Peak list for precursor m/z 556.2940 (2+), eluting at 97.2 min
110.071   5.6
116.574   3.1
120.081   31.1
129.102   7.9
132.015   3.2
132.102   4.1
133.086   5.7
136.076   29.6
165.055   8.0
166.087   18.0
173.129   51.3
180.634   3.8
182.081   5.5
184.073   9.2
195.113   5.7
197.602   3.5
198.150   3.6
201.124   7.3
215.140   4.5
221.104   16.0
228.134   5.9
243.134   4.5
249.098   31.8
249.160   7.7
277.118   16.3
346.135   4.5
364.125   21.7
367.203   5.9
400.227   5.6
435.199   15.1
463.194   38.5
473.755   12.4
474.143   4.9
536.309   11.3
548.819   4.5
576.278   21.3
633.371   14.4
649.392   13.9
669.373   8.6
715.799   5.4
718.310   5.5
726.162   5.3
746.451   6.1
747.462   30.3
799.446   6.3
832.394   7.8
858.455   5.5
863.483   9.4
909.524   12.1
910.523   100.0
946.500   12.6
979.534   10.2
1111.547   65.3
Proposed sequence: (-17.03)-QHDVLKLEF, very strong, 99%
PTMs: cyclisation to pyroglutamate on the N-terminus; Chemical formula: C52H78N12O15; Intensity explained: 38%; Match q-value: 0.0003; Protein match: Calcium uptake protein 1, mitochondrial (MICU1, Q9BPX6); Taxon: Homo sapiens; Order taken from the database: Q1-H2, K6-E8
Identified fragments: 110.07 imm. H, 120.08 imm. F, 166.09 y1, 221.10 a2, 249.10 b2, 277.12 y2-H2O, 364.13 b3, 400.23 b7-H2O²⁺, 435.20 a4, 463.19 b4, 473.76 b8²⁺, 536.31 y4, 576.28 b5, 649.39 y5, 799.45 b7-H2O, 863.48 y7, 946.50 b8

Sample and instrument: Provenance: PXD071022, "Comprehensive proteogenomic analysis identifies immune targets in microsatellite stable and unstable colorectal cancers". The sample was prepared from Homo sapiens. The sample: material: primary tumor tissue (colon); clinical group: colorectal adenocarcinoma; extract: HLA class I peptides (W6/32 immunoprecipitation). Digestion protocol: none (no protease). Recorded on Orbitrap Ascend.